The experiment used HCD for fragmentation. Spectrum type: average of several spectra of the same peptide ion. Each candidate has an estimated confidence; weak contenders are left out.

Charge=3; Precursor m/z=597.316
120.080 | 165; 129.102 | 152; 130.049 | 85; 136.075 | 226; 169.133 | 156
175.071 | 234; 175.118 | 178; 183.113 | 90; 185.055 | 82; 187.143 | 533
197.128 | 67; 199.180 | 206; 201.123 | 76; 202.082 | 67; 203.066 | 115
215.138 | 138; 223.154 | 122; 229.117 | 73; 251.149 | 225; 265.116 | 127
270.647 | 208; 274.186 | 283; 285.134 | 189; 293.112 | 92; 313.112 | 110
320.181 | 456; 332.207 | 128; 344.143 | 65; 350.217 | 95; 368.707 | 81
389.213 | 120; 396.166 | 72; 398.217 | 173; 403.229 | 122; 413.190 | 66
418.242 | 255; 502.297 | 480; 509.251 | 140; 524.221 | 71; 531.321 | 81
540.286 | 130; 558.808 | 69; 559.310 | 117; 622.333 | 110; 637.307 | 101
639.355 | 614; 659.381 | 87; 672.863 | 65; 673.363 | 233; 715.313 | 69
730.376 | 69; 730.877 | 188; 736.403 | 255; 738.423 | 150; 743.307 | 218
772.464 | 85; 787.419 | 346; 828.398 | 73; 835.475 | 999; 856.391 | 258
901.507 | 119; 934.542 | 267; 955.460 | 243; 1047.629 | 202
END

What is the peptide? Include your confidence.
DSQQFHLVPVHLDRV, probability 0.99

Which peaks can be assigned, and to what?
274.186 (y2+), 389.213 (y3+), 502.297 (y4+), 639.355 (y5+), 320.181 (y5++), 738.423 (y6+), 835.475 (y7+), 418.242 (y7++), 934.542 (y8+), 1047.629 (y9+), 203.066 (b2+), 743.307 (b6+), 856.391 (b7+), 955.460 (b8+), 622.333 (y5-NH3+), 185.055 (b2-H2O+), 313.112 (b3-H2O+), 175.071 (a2+), 715.313 (a6+), 828.398 (a7+), 169.133 (int VP-CO), 197.128 (int VP), 201.123 (int LD-CO), 223.154 (int HL-CO), 229.117 (int LD), 251.149 (int HL), 285.134 (int FH), 350.217 (int HLV), 398.217 (int FHL), 413.190 (int QFH), 120.080 (imm F)

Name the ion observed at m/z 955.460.
m/z 955.460 is labelled b8+, which refers to the first 8 residues (DSQQFHLV), charge 1+.

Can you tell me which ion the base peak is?
You are looking at y7+ at m/z 835.475, which corresponds to the last 7 residues (PVHLDRV), charge 1+.

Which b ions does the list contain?
b2, b6, b7 and b8.

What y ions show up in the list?
y2, y3, y4, y5, y6, y7, y8 and y9.